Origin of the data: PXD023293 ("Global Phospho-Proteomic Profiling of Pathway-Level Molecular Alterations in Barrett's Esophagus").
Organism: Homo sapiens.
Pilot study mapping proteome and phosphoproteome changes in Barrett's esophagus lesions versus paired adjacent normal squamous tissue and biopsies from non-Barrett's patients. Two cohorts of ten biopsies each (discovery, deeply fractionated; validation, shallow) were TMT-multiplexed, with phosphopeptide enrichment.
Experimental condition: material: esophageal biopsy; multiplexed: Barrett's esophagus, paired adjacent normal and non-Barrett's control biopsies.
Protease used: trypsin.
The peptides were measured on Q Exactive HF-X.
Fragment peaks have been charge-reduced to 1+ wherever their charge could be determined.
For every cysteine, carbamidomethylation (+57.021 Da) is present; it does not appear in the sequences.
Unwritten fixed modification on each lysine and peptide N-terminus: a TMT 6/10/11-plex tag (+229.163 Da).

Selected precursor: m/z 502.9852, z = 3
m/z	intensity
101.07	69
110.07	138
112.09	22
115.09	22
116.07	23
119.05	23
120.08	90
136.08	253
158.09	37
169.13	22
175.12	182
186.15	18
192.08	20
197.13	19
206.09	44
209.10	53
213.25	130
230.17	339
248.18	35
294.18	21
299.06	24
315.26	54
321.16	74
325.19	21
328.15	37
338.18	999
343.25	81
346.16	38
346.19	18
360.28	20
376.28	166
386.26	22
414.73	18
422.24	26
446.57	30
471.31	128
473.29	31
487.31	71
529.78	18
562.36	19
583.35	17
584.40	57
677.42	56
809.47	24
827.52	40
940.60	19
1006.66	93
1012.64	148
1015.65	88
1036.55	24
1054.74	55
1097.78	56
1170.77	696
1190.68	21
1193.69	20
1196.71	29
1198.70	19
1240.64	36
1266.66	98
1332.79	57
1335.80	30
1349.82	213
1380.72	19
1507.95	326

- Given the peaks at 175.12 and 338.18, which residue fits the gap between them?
  The difference is 163.06, which corresponds to tyrosine (Y), residue mass 163.06.

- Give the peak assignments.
  immonium Q 101.07 | immonium R-NH3 112.09 | immonium Y 136.08 | y1-NH3 158.09 | y1 175.12 | intact tag 230.17 | a1 315.26 | y2-NH3 321.16 | y2 338.18 | b1 343.25 | b2 471.31 | b3 584.40 | b5 1054.74

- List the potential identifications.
  LQLIKDYR
ID confidence: confident, 99%